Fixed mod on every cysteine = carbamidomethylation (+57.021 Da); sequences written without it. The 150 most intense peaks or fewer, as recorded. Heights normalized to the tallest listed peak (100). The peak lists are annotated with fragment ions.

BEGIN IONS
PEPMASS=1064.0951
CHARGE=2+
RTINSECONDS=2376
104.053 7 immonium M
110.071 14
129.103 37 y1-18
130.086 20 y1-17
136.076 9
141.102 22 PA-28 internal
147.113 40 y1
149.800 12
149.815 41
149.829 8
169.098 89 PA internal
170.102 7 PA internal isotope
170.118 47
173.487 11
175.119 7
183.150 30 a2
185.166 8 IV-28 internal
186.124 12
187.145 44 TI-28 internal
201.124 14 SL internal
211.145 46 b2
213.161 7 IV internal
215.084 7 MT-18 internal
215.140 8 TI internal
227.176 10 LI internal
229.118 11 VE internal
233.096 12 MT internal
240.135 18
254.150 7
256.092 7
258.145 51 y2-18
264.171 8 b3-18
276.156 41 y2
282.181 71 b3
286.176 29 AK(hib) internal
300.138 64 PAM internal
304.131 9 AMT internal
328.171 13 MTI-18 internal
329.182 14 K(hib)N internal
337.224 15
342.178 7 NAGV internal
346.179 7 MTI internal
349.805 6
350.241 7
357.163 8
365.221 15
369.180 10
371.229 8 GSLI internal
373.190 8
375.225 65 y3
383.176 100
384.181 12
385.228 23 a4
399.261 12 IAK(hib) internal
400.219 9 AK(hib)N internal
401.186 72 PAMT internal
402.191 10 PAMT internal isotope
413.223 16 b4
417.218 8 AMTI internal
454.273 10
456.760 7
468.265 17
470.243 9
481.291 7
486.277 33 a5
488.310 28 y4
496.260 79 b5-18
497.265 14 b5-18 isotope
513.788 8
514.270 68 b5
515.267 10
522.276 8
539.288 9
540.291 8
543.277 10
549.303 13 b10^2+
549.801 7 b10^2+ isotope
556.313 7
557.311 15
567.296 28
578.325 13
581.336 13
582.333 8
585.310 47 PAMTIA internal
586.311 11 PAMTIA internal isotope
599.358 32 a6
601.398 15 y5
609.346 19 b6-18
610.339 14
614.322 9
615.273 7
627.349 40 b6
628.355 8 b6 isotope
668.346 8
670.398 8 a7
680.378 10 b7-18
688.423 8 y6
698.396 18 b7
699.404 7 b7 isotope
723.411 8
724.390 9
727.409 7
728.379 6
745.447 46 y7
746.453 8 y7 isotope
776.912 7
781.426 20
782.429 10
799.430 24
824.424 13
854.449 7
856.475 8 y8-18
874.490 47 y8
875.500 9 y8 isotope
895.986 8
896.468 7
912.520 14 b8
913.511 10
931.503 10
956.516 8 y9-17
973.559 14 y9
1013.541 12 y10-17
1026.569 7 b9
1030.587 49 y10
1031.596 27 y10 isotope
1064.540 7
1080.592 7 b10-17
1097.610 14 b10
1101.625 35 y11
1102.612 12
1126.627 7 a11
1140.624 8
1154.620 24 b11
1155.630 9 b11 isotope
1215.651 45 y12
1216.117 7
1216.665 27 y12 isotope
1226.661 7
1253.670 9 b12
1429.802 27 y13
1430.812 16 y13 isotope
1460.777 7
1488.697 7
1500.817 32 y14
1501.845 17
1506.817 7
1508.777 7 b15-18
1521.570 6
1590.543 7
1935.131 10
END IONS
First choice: IPAMTIAK(hib)NAGVEGSLIVEK
Estimated probability: 0.90
Modifications: hydroxyisobutyrylation on K8
Calculated monoisotopic mass: 2126.1657 Da
Error: +4.7 ppm
Explained intensity: 69%
Bond coverage: 18 of 19
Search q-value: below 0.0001
Source protein: 60 kDa heat shock protein, mitochondrial (Hspd1, P63038)
Residues: 474-493
Observed mass: 2126.176 Da

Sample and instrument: Species sampled: Mus musculus. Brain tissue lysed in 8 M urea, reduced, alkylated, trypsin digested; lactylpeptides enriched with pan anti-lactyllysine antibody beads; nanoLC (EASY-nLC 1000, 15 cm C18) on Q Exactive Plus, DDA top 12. Digestion of the proteins employed trypsin. Spectra were recorded on Q Exactive Plus using HCD fragmentation.